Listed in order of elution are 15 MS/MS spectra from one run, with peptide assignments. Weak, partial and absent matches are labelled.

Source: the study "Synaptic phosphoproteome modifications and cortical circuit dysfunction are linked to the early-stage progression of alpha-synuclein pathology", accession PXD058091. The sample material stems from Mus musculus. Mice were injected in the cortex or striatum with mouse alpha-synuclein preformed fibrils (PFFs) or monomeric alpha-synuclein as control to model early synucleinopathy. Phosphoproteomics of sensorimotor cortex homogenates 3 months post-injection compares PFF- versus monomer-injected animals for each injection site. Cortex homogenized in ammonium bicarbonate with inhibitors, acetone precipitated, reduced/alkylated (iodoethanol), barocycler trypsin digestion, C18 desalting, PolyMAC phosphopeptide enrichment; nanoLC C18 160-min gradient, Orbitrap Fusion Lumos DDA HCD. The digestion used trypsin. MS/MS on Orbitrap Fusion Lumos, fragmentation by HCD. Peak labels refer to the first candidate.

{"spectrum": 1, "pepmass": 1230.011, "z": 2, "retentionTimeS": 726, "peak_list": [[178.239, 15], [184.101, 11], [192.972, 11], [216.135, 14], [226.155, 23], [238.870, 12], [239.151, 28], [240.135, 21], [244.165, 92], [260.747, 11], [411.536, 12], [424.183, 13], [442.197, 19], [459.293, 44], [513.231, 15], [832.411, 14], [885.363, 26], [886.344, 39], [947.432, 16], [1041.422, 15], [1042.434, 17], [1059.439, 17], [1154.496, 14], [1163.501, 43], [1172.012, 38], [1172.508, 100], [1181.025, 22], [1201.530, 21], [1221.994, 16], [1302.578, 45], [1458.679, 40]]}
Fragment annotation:
ion	m/z
y2	244.165
y4	459.293
y7	832.411
y8	947.432
y2-H2O	226.155
y11-H3PO4	1201.530
y12-H3PO4	1302.578
y14-H3PO4	1458.679
b2-H2O	239.151
b2-NH3	240.135
b4-NH3	442.197
b5-NH3	513.231
b8-H2O	885.363
b8-NH3	886.344
b10-NH3	1042.434
prec-H3PO4(2+)	1181.025
int(KS)	216.135
Top candidate: QKSDAEEDGVTGS[Phospho]QDEEDSKPK - likely, 80%; else QKSDAEEDGVT[Phospho]GSQDEEDSKPK - long shot, 10%
The peaks do not settle the modification site.

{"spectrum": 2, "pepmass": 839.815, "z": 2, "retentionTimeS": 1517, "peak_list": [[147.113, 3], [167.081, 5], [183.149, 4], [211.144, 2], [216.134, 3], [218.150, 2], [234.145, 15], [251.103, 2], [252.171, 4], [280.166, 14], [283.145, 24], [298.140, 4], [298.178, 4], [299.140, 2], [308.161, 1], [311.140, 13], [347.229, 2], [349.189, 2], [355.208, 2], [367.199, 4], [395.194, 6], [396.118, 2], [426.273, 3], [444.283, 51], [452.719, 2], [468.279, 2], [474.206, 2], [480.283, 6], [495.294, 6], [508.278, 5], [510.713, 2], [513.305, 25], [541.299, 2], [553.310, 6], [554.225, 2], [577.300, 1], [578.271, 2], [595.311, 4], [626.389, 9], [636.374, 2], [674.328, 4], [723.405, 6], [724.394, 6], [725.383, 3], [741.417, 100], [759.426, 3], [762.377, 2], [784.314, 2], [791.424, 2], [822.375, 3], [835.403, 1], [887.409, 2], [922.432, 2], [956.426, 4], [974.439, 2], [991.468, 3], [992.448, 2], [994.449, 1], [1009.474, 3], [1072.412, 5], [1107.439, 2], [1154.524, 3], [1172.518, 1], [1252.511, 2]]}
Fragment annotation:
ion	m/z
y1	147.113
y2	218.150
y3	355.208
y5	553.310
b2	311.140
b3	474.206
y10-H3PO4(2+)	510.713
y11-H3PO4	1107.439
y11-H3PO4(2+)	554.225
a2	283.145
Top candidate: FYYSS[Phospho]GSSS[Phospho]PTHAK - long shot, 30%; else FYYSSGSS[Phospho]S[Phospho]PTHAK - long shot, 20%; else FYYSSGS[Phospho]SS[Phospho]PTHAK - long shot, 15%; else FYYSS[Phospho]GSS[Phospho]SPTHAK - long shot, 10%
The peaks do not settle the modification site.

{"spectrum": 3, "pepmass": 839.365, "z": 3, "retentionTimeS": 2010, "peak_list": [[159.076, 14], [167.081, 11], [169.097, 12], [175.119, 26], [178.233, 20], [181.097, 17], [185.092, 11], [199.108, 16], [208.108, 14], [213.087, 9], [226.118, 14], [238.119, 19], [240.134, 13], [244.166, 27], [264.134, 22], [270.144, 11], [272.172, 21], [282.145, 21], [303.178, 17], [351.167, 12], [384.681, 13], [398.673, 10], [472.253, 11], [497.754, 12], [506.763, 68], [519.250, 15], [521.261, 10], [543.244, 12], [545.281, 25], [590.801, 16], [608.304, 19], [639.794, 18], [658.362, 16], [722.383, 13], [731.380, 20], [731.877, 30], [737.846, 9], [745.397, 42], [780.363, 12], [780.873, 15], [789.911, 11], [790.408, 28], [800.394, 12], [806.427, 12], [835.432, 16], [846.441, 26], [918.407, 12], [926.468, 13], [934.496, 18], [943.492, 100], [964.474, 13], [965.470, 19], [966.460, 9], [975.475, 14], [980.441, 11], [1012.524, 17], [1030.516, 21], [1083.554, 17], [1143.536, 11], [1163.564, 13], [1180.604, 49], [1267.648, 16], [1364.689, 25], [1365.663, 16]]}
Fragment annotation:
ion	m/z
y1	175.119
y3	303.178
y5	545.281
y6	658.362
y7	745.397
y8	846.441
y9	943.492
y9(2+)	472.253
y12(2+)	639.794
y15(2+)	780.363
b3	240.134
y9-NH3	926.468
y10-H3PO4	1012.524
y10-H3PO4(2+)	506.763
y11-H3PO4	1083.554
y12-H3PO4	1180.604
y12-H3PO4(2+)	590.801
y13-H3PO4	1267.648
y14-H3PO4	1364.689
y15-H3PO4(2+)	731.380
int(PS-H2O)	167.081
int(AP)	169.097
int(PT-H2O)	181.097
int(PS)	185.092
int(PT)	199.108
int(PPS-H2O)	264.134
int(APT)	270.144
int(PPS)	282.145
y15-H3PO4(2+) iso1	731.877
Top candidate: AAPTTSSSSS[Phospho]PPSPAS[Phospho]PTSLNQGAR - long shot, 35%; else AAPTTS[Phospho]SSSSPPSPAS[Phospho]PTSLNQGAR - long shot, 15%; else AAPTTSS[Phospho]SSSPPSPAS[Phospho]PTSLNQGAR - long shot, 15%; else AAPTTSSS[Phospho]SSPPSPAS[Phospho]PTSLNQGAR - long shot, 15%
The peaks do not settle the modification site.

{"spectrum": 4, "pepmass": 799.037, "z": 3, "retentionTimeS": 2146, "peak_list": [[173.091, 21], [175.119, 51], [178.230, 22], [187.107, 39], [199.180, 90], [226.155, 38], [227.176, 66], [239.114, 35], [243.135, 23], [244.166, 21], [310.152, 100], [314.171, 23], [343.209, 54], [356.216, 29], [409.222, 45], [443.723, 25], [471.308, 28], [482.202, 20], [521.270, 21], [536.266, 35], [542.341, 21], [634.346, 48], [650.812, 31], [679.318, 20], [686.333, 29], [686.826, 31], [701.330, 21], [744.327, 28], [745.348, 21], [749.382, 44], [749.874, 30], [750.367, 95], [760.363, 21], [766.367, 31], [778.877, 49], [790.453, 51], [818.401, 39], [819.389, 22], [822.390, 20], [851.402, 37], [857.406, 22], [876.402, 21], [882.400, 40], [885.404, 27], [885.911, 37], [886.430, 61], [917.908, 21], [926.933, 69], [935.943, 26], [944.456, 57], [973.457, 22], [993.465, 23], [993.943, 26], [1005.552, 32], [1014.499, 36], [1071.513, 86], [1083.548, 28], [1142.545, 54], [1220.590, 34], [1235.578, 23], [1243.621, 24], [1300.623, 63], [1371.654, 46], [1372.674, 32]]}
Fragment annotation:
ion	m/z
y1	175.119
y5	521.270
y6	634.346
y7	749.382
y8	886.430
y8(2+)	443.723
y10	1014.499
y11	1071.513
y11(2+)	536.266
y12	1142.545
y13	1243.621
y14	1300.623
y14(2+)	650.812
y15	1371.654
y15(2+)	686.333
y17(2+)	750.367
y18(2+)	778.877
y19(2+)	822.390
b2	227.176
b3	356.216
y21-H3PO4(2+)	885.404
y22-H3PO4(2+)	935.943
a2	199.180
prec-H3PO4(3+)	766.367
int(AT)	173.091
int(LE)	243.135
int(LEA)	314.171
y21-H3PO4(2+) iso1	885.911
Top candidate: LLEATS[Phospho]GSGGAAGTAGGAHDLSSTAR - very likely, 85%; else LLEAT[Phospho]SGSGGAAGTAGGAHDLSSTAR - long shot, 10%
The peaks do not settle the modification site.
Bonds covered: 16 of 25; Residues whose order the peaks leave open: A4-G7, G10-A11, G17-A18, S22-A25

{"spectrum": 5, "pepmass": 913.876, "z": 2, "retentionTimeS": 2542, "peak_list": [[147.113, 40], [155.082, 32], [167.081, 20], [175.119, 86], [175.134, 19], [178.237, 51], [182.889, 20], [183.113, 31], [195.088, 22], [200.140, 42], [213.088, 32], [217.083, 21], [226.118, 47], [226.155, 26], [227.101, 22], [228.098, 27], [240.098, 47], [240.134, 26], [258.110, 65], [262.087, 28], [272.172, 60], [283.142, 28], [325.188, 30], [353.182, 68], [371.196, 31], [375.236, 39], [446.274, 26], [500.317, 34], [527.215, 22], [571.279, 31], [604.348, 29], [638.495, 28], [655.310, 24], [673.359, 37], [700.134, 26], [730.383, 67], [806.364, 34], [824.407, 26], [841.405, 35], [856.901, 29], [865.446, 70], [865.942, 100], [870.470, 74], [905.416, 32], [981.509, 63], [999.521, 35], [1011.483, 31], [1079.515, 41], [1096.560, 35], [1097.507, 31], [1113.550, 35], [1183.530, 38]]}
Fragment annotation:
ion	m/z
y1	175.119
y3	375.236
y4	446.274
y6	604.348
b2	258.110
b3	371.196
y7-H3PO4	673.359
y8-H3PO4	730.383
y11-H3PO4	1097.507
b2-H2O	240.098
b3-H2O	353.182
b6-CH4SO	655.310
Top candidate: EQLM[Oxidation]NSS[Phospho]LGS[Phospho]GTASLR - toss-up, 50%; else EQLM[Oxidation]NS[Phospho]SLGS[Phospho]GTASLR - toss-up, 45%
The peaks do not settle the modification site.

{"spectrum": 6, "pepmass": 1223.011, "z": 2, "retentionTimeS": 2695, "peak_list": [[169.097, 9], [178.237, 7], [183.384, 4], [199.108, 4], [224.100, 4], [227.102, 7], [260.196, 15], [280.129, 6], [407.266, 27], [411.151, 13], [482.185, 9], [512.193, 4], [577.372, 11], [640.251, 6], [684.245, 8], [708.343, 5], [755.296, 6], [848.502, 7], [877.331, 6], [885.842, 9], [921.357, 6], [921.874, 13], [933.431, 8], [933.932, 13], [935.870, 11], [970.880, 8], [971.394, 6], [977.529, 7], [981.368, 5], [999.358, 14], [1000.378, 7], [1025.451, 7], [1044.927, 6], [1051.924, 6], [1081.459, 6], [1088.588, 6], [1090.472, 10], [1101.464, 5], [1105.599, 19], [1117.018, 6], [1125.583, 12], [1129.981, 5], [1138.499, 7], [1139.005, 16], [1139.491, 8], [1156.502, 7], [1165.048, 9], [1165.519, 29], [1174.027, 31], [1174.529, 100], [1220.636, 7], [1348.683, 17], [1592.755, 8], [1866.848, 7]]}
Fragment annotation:
ion	m/z
y2	260.196
y3	407.266
y5	577.372
y7	848.502
y9	1105.599
y10	1220.636
y11	1348.683
y13	1592.755
y16(2+)	933.431
b2	169.097
y18-H3PO4(2+)	1025.451
y20-H3PO4(2+)	1138.499
b3-H2O	280.129
b5-H3PO4	482.185
b10-H3PO4	999.358
b16-H3PO4(2+)	885.842
b17-H3PO4(2+)	921.357
prec-H3PO4(2+)	1174.027
int(PE-CO)	199.108
int(PE)	227.102
y16(2+) iso1	933.932
y20-H3PO4(2+) iso1	1139.005
Top candidate: APES[Phospho]DTGDEDQDQERDAVFLK - near certain, 98%
Bonds covered: 10 of 20; Residues whose order the peaks leave open: A1-P2, E3-D5, T6-D8, E9-D10, Q13-E14, R15-D16, A17-V18, L20-K21

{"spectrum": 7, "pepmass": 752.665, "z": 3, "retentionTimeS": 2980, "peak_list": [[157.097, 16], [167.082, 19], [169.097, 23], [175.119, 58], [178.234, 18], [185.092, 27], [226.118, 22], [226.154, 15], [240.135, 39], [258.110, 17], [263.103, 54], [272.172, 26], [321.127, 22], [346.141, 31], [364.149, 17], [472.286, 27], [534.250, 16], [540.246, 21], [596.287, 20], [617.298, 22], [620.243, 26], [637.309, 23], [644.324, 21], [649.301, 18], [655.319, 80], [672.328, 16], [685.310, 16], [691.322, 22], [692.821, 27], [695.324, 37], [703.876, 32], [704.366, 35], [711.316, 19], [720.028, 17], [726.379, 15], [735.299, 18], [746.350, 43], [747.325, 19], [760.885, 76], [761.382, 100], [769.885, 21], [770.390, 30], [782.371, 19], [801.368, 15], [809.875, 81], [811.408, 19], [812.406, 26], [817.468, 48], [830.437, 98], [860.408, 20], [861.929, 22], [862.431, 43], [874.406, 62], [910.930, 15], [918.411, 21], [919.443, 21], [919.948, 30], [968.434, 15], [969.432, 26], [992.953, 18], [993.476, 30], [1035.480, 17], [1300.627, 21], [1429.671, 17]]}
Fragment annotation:
ion	m/z
y1	175.119
y4	472.286
y8	830.437
y12(2+)	649.301
y13(2+)	692.821
y15(2+)	809.875
y16(2+)	860.408
y17(2+)	910.930
y18(2+)	968.434
b2	321.127
b6	735.299
y15-H3PO4(2+)	760.885
y15-NH3(2+)	801.368
y16-H3PO4(2+)	811.408
y17-H3PO4(2+)	861.929
y18-H3PO4(2+)	919.443
b5-H2O	620.243
int(FDT-H2O)	346.141
int(FDT)	364.149
y15-H3PO4(2+) iso1	761.382
y17-H3PO4(2+) iso1	862.431
y18-H3PO4(2+) iso1	919.948
Top candidate: [Acetyl]-MFDTTPHSGRSS[Phospho]PSSSPSLR - likely, 80%; else [Acetyl]-MFDTTPHSGRS[Phospho]SPSSSPSLR - long shot, 15%
The peaks do not settle the modification site.

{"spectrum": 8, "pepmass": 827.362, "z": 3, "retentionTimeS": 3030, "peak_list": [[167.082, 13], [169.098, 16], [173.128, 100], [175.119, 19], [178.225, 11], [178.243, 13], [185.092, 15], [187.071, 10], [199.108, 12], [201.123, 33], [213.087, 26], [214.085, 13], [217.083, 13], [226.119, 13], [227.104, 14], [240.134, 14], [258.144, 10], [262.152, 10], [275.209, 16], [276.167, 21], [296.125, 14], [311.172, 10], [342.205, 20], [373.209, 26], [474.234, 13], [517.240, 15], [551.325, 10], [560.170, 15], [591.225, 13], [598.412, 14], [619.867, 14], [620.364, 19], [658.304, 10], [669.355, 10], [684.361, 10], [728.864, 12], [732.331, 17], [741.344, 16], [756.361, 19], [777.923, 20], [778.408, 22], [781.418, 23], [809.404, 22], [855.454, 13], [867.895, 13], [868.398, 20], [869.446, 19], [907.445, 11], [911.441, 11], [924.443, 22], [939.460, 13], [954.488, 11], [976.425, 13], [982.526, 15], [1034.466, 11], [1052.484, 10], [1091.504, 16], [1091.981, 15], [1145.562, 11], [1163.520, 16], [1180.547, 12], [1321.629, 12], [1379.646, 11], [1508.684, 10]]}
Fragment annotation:
ion	m/z
y2	275.209
y4	551.325
y4(2+)	276.167
y6	809.404
y7	924.443
y8	1052.484
y9	1180.547
y11	1379.646
y12	1508.684
y14(2+)	867.895
b2	201.123
y8-H2O	1034.466
y9-NH3	1163.520
a2	173.128
y14(2+) iso1	868.398
Top candidate: SLSSGFS[Phospho]PEEAQQQDEEFEKK - toss-up, 60%; else SLSS[Phospho]GFSPEEAQQQDEEFEKK - long shot, 15%; else SLS[Phospho]SGFSPEEAQQQDEEFEKK - long shot, 15%
The peaks do not settle the modification site.

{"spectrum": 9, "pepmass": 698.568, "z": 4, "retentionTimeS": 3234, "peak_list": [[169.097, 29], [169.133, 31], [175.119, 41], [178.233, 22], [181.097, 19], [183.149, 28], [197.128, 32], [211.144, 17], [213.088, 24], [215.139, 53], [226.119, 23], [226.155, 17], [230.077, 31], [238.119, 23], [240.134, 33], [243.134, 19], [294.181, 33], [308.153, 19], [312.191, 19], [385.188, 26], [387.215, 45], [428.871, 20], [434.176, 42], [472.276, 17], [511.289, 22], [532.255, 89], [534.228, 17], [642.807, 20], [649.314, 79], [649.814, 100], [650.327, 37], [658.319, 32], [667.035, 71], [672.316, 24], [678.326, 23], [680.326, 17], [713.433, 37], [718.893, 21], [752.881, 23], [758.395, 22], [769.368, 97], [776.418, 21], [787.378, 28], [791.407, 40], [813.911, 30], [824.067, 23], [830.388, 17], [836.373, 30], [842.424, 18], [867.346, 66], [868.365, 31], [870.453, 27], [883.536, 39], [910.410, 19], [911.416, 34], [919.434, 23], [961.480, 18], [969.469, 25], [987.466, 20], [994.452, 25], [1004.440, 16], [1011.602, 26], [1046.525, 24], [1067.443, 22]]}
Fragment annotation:
ion	m/z
y1	175.119
y4	532.255
y7	867.346
y7(2+)	434.176
b2	243.134
y5-H3PO4(2+)	308.153
y6-H3PO4	672.316
y7-H3PO4	769.368
y7-H3PO4(2+)	385.188
b15-H2O(2+)	758.395
a2	215.139
a3	312.191
int(PLTQA)	511.289
Top candidate: ELPLTQAPSAHSSITSGSC[Carbamidomethyl]PGT[Phospho]PEMR - toss-up, 60%

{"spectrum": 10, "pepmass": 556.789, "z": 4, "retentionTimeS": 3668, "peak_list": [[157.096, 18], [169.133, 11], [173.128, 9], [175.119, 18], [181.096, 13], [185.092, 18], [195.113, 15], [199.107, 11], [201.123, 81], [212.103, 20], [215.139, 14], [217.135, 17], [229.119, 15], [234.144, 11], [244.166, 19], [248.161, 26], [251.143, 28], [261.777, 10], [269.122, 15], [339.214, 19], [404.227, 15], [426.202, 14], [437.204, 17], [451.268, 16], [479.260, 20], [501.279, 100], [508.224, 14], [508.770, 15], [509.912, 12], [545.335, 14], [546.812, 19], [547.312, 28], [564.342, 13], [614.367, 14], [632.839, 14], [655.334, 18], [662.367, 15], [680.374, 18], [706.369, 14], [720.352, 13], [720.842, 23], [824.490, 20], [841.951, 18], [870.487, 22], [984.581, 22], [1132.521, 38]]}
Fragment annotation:
ion	m/z
y1	175.119
y4	404.227
y5	501.279
y5(2+)	251.143
y6	614.367
y8	824.490
y12(2+)	546.812
b12	1132.521
b3-H3PO4	339.214
b11-H2O(2+)	508.224
int(PGG)	212.103
int(PGGG)	269.122
int(PGGGPL)	479.260
Top candidate: RLS[Phospho]PPGGSGSGVPGGGPLLPTAGR - likely, 75%; else RLSPPGGSGS[Phospho]GVPGGGPLLPTAGR - long shot, 5%; else RLSPPGGS[Phospho]GSGVPGGGPLLPTAGR - long shot, 5%
The peaks do not settle the modification site.

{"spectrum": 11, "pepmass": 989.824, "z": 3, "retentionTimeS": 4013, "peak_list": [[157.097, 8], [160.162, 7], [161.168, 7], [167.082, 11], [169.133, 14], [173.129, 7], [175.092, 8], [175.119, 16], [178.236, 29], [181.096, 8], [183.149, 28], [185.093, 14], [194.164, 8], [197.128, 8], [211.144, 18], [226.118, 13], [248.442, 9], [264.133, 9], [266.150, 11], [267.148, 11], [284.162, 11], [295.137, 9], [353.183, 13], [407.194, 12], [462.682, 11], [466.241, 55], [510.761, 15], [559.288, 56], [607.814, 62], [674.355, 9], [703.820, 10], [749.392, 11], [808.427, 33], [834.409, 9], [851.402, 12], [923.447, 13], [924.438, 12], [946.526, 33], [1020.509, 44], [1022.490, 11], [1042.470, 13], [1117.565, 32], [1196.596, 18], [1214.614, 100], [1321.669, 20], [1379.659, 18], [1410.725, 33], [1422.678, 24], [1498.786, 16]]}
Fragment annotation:
ion	m/z
y1	175.119
y4	466.241
y7	808.427
y8	923.447
y9	1020.509
y9(2+)	510.761
y10	1117.565
y10(2+)	559.288
y11	1214.614
y11(2+)	607.814
y13	1410.725
y14(2+)	749.392
b2	211.144
y11-H2O	1196.596
a2	183.149
int(SP-CO)	157.097
int(SP-H2O)	167.082
int(PV-CO)	169.133
int(SP)	185.093
int(PV)	197.128
int(PPA)	266.150
int(SPV)	284.162
int(PPAS)	353.183
int(PPPD)	407.194
Top candidate: LPPASTPTSPSS[Phospho]PGLSPVPPPDKVDGFSR - long shot, 25%; else LPPASTPTS[Phospho]PSSPGLSPVPPPDKVDGFSR - long shot, 20%; else LPPAST[Phospho]PTSPSSPGLSPVPPPDKVDGFSR - long shot, 15%; else LPPASTPTSPSSPGLS[Phospho]PVPPPDKVDGFSR - long shot, 10%
The peaks do not settle the modification site.

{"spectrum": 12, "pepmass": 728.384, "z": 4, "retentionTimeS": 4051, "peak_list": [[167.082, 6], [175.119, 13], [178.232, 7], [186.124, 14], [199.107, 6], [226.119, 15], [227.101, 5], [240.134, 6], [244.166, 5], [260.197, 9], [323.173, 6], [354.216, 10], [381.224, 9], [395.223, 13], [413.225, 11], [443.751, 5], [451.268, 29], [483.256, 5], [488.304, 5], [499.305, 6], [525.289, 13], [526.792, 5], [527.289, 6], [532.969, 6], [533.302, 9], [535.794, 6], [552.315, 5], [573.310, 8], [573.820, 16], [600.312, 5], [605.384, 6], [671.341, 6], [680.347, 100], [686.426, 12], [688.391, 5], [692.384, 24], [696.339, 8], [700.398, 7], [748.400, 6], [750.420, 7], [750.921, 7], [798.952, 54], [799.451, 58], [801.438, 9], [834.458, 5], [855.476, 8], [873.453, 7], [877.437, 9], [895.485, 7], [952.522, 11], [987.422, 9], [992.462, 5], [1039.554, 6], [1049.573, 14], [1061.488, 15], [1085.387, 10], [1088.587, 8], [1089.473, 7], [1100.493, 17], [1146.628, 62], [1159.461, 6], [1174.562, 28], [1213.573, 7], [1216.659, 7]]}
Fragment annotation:
ion	m/z
y1	175.119
y5	605.384
y7	855.476
y8	952.522
y9	1049.573
y9(2+)	525.289
y10	1146.628
y10(2+)	573.820
y13(2+)	750.420
y14(2+)	798.952
y14(3+)	532.969
b5	413.225
b8-H3PO4	692.384
b9-H3PO4(2+)	395.223
b10-H3PO4(2+)	443.751
b12-H3PO4	1088.587
b13-H3PO4	1216.659
int(QPP)	323.173
int(PQK)	354.216
int(PPQK)	451.268
y14(3+) iso1	533.302
y13(2+) iso1	750.921
y14(2+) iso1	799.451
Top candidate: GAAGRPLS[Phospho]PPTTQPPQKPPPSYFAIVR - near certain, 98%
Bonds covered: 9 of 26; Residues whose order the peaks leave open: G1-R5, P6-Q13, P15-K17, S21-Y22, F23-V26

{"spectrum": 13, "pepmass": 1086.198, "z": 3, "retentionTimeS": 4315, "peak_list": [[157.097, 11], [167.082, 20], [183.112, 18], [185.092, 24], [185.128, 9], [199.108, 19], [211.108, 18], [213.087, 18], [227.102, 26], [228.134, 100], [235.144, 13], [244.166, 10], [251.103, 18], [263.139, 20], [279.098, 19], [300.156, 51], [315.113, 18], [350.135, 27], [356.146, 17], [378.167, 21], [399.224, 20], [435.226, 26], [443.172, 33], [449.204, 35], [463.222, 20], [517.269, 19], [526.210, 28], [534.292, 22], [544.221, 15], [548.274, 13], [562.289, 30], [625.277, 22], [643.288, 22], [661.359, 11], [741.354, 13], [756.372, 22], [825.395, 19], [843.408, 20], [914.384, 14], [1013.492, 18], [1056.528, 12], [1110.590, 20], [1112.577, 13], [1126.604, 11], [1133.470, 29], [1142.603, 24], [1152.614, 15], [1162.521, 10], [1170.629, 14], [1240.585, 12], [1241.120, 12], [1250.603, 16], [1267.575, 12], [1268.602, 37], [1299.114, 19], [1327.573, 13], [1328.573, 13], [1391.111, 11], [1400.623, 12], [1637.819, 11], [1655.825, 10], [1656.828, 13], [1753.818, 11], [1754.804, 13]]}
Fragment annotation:
ion	m/z
y2	244.166
y6	741.354
y9	1056.528
y11	1268.602
y16	1753.818
b2	185.128
b3	300.156
b4	463.222
b5	562.289
b6	661.359
y3-H3PO4(2+)	157.097
y11-H3PO4	1170.629
y11-H2O	1250.603
y16-H3PO4	1655.825
a4	435.226
a5	534.292
int(PGC[Carbamidomethyl])	315.113
int(ADY)	350.135
int(DYV)	378.167
int(LSPT)	399.224
int(PGC[Carbamidomethyl]Q)	443.172
int(ADYV)	449.204
int(PGC[Carbamidomethyl]QT)	544.221
int(PGC[Carbamidomethyl]QTV)	643.288
y16-H3PO4 iso1	1656.828
Top candidate: LADYVVPGC[Carbamidomethyl]QTVLSPTASEPDTTLTKTS[Phospho]PK - likely, 75%; else LADYVVPGC[Carbamidomethyl]QTVLSPTASEPDTTLT[Phospho]KTSPK - long shot, 5%; else LADYVVPGC[Carbamidomethyl]QTVLSPTASEPDTTLTKT[Phospho]SPK - long shot, 5%
The peaks do not settle the modification site.

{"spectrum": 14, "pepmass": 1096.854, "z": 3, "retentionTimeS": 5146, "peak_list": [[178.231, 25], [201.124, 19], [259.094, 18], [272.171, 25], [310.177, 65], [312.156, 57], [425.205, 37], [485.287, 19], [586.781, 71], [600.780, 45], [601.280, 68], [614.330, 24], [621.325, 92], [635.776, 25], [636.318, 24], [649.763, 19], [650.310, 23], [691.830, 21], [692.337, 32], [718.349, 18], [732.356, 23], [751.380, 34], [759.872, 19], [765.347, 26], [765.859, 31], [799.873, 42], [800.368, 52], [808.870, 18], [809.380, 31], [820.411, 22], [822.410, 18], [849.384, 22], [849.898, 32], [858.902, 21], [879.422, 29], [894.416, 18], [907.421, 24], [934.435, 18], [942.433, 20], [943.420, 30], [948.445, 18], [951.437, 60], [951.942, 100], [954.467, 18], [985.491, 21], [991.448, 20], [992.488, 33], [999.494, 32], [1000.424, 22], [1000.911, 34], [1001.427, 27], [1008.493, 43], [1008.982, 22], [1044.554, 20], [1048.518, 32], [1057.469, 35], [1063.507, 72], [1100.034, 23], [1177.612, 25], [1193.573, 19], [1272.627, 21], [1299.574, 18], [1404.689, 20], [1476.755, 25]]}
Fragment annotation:
ion	m/z
y2	310.177
y3	425.205
y5	621.325
y7	879.422
y8	992.488
b2	201.124
b4	485.287
b5	614.330
b6	751.380
b10(2+)	649.763
b17(2+)	1000.424
y6-H2O	732.356
b3-NH3	312.156
b7-H3PO4	820.411
b8-H3PO4	934.435
b9-H3PO4	1063.507
b10-H3PO4(2+)	600.780
b11-H3PO4(2+)	650.310
b13-H3PO4(2+)	765.347
b14-H3PO4(2+)	808.870
b17-H3PO4(2+)	951.437
b20-H3PO4(2+)	1100.034
b17-H3PO4(2+) iso1	951.942
Top candidate: VTQREHS[Phospho]NEHVTESVADLLALEEPVDYK - near certain, 99%
Bonds covered: 11 of 27; Residues whose order the peaks leave open: V1-T2, Q3-R4, S7-H10, V11-D17, L18-A20, P24-V25, Y27-K28

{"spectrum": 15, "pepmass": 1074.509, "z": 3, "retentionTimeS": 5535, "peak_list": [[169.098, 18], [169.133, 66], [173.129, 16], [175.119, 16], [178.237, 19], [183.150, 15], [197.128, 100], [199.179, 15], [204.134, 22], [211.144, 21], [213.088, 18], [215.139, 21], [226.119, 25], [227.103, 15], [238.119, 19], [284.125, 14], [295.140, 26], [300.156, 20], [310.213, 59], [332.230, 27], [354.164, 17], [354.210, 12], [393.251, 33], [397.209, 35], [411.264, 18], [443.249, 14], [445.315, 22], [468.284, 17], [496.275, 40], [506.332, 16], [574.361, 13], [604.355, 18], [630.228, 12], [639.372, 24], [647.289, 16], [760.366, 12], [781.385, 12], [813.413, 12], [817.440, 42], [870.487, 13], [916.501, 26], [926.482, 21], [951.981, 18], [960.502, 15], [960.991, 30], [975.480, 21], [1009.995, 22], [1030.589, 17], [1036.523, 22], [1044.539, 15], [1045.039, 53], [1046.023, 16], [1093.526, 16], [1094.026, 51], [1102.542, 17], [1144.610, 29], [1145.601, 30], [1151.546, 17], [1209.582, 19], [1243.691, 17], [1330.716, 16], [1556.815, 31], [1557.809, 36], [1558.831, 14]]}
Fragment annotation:
ion	m/z
y2	204.134
y3	332.230
y4	445.315
y5	574.361
y7	817.440
y8	916.501
y10	1144.610
y11	1243.691
y12	1330.716
y14	1556.815
b3	300.156
b4	397.209
b5	496.275
y15-H3PO4(2+)	813.413
y20-H3PO4(2+)	1093.526
a5	468.284
int(DPA)	284.125
int(LPV)	310.213
int(PVIT)	411.264
int(ITID)	443.249
int(PVITID)	639.372
y14 iso1	1557.809
Top candidate: ADLPVITIDPAS[Phospho]PQS[Phospho]PESVDLVNEELKGK - likely, 80%; else ADLPVIT[Phospho]IDPASPQS[Phospho]PESVDLVNEELKGK - long shot, 5%
The peaks do not settle the modification site.